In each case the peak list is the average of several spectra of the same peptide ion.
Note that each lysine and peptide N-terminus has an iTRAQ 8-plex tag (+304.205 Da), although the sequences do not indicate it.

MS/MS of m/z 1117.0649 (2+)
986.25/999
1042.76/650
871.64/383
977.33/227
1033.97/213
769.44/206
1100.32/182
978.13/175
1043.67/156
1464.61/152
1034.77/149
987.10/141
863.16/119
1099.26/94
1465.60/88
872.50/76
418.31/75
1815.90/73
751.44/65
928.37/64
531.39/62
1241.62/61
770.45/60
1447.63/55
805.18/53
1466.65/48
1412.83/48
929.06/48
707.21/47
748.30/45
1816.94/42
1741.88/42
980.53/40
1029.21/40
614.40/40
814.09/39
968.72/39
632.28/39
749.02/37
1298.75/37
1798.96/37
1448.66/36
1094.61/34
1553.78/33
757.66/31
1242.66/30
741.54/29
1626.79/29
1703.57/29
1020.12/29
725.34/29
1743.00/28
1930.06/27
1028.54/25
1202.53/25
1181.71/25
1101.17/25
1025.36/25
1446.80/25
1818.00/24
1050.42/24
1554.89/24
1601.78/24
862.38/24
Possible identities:
  IITHPNFNGNTLDNDIM (prob. 99%)
PTMs: only the fixed ones; Elemental formula: C90[13C]7H153N26[15N]O31S; Order not fixed by the main ion series: P5-N6, F7-N8, T11-L12, N14-D15
Ion assignments:
m/z 418.31: b(1)
m/z 531.39: b(2)
m/z 614.40: b(3)-H2O
m/z 632.28: b(3)
m/z 741.54: a(4)
m/z 751.44: b(4)-H2O
m/z 769.44: b(4)
m/z 770.45: b(4) M+1
m/z 871.64: b(13) 2+
m/z 980.53: b(6)
m/z 986.25: b(15) 2+
m/z 1033.97: b(16)-NH3 2+ or b(16)-H2O 2+
m/z 1042.76: b(16) 2+
m/z 1241.62: b(8)
m/z 1242.66: b(8) M+1
m/z 1298.75: b(9)
m/z 1412.83: b(10)
m/z 1447.63: y(13)-NH3
m/z 1448.66: y(13)-NH3 M+1
m/z 1464.61: y(13)
m/z 1465.60: y(13) M+1
m/z 1601.78: y(14)
m/z 1626.79: b(12)
m/z 1741.88: b(13)
m/z 1743.00: b(13) M+1
m/z 1815.90: y(16)
m/z 1816.94: y(16) M+1

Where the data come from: Taxon: Arabidopsis thaliana. Peptide fragmentation: CID. Fragments were measured at unit resolution, so match them within 0.5 m/z.